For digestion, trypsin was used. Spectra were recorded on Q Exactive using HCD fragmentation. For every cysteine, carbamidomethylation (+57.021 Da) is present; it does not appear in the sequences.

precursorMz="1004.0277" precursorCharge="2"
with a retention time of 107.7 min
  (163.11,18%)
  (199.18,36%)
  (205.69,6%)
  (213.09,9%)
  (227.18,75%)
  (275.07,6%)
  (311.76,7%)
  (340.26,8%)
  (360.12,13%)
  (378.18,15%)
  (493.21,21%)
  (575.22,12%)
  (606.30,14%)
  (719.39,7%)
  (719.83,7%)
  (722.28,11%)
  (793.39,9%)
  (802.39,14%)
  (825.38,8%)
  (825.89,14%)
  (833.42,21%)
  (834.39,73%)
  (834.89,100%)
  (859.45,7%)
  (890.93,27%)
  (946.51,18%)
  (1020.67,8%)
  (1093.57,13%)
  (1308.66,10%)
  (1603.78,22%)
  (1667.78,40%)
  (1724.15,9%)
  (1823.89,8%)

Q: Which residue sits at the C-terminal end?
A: Lysine [K].

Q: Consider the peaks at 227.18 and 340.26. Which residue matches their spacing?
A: The two peaks differ by 113.08; this matches leucine or isoleucine (L/I), residue mass 113.08.

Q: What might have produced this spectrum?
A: IIIPDM(+15.99)TNFLNILDCAK (0.90)

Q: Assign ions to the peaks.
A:
y14++ isotope 834.89
b2+ 227.18
y14++ 834.39
y14+ 1667.78
a2+ 199.18
y15++ 890.93
y14-CH4SO+ 1603.78
y4+ 493.21
y7+ 833.42
y8+ 946.51
y3+ 378.18
y5+ 606.30
y14-NH3++ 825.89
y14-CH4SO++ 802.39
int PDM(+15.99) 360.12
y9+ 1093.57
int PDM(+15.99)TN 575.22
int PDM(+15.99)TNF 722.28
y11+ 1308.66
int PD 213.09
b3+ 340.26
y14-H2O++ 825.38
y12-NH3++ 719.83
y6+ 719.39

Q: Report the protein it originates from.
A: Ribosome biogenesis protein TSR1 (TSR1, Q07381), residues 137 to 153.

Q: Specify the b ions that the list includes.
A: b2 and b3.

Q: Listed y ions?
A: y3, y4, y5, y6, y7, y8, y9, y11, y14 and y15.

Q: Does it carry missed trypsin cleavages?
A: The peptide contains none.